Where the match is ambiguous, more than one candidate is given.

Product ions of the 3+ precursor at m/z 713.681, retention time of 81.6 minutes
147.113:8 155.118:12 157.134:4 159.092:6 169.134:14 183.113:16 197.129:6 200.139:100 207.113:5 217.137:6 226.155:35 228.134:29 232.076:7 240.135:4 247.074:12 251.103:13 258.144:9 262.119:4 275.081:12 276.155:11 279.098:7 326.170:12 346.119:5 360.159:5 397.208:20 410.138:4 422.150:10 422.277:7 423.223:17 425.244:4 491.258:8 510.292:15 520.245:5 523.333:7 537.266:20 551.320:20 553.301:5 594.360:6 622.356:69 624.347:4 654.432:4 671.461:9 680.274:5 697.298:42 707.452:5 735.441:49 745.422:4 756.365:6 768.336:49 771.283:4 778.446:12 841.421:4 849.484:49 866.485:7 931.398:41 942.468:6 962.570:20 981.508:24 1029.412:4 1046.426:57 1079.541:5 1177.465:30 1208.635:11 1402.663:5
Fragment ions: 200.14: a2 | 768.34: y6 | 697.30: y5 | 931.40: y7 | 228.13: b2 | 537.27: y4 | 423.22: y3 | 1208.64: b11 | 276.16: y2 | 422.15: int(C[+57.0215]NF) | 258.14: y2-H2O | 147.11: y1 | 422.28: int(PKPV) | 520.25: y4-NH3 | 680.27: y5-NH3 | 346.12: int(AC[+57.0215]N)
Best match: NLPKPVDALMEYAC[+57.0215]NFEK
How sure: 0.90
Mods: carbamidomethylation on C14; Elemental formula: C95H147N23O29S2; Intensity explained: 36%; Bonds covered: 8 of 17; From protein: Alpha-macroglobulin receptor-binding domain-containing protein (DPMN_092859, A0A9D4L2A4); Residues: 462-479; Taxon: Dreissena polymorpha

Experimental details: Organism(s): Dreissena polymorpha. Peptides were produced with trypsin as the protease. Instrument of acquisition: Q Exactive HF.